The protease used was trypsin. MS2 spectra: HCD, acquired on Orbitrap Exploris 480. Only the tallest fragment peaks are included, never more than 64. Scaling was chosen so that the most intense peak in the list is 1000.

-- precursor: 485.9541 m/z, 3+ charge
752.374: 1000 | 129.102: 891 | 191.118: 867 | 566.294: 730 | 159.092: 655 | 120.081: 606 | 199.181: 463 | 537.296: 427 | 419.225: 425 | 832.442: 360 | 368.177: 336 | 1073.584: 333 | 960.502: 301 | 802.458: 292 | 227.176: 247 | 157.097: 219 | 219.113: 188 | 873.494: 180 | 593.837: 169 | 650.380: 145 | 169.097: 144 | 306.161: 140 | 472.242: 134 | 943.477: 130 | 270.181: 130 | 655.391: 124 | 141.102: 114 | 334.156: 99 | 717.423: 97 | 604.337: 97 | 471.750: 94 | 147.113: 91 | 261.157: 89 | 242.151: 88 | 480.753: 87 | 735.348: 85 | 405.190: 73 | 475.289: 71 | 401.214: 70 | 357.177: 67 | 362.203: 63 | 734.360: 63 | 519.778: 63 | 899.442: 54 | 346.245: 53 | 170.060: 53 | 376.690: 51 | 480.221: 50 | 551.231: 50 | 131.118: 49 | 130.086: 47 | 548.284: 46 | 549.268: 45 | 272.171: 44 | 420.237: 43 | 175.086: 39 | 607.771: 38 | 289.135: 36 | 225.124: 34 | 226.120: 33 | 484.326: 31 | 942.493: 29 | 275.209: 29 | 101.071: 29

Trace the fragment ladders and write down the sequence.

The precursor sits at m/z 485.9541 with charge 3+, so the neutral mass is 1454.840 Da.

The y ions, taken from the C-terminus, build up from water plus a proton (19.018):
y1 147.113: +128.095 = K
y2 275.209: +128.096 = K
y3 346.245: +71.036 = A
y4 475.289: +129.044 = E
y5 604.337: +129.048 = E
y7 832.442: +228.105 = a gap, perhaps D + L/I, or E + V, or M + P, or N + N
y8 960.502: +128.060 = Q
y9 1073.584: +113.082 = L/I
From the final y ion to the whole peptide (MH+): 382.26 = an open gap

b series, N-terminal residue first, counted from a proton (1.007):
b ion 157.097: +156.090 = a gap, perhaps R, or G + V
b ion 270.181: +113.084 = L/I

b 270.181 plus y 1073.584 differs from the neutral mass plus two protons by 113.09 = L/I

These singly charged ions give only part of the sequence: [gap 156.090]LLLQ[gap 228.105]EEAKK. Mass does not tell L from I, so L stands for either.

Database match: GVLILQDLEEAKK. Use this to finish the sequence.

156.090 Da is GV, whose residues add up to 156.090.
228.105 Da is DL, whose residues add up to 228.111.
Peptide mass: 1454.834 Da (calculated).

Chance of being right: 99%
Fragment matches: 101.071 (imm. Q), 129.102 (a2), 130.086 (y1-17), 147.113 (y1), 157.097 (b2), 270.181 (b3), 275.209 (y2), 346.245 (y3), 357.177 (int(LQD)), 471.750 (y8-18^2), 472.242 (y8-17^2), 475.289 (y4), 480.753 (y8^2), 537.296 (y9^2), 593.837 (y10^2), 604.337 (y5), 650.380 (y11^2), 832.442 (y7), 942.493 (y8-18), 943.477 (y8-17), 960.502 (y8), 1073.584 (y9)
Probable second peptide in the scan: AFWFGTNK [z=2] - 219.113 (b2), 261.157 (y2), 362.203 (y3), 405.190 (b3), 419.225 (y4), 566.294 (y5), 752.374 (y6), 899.442 (y7)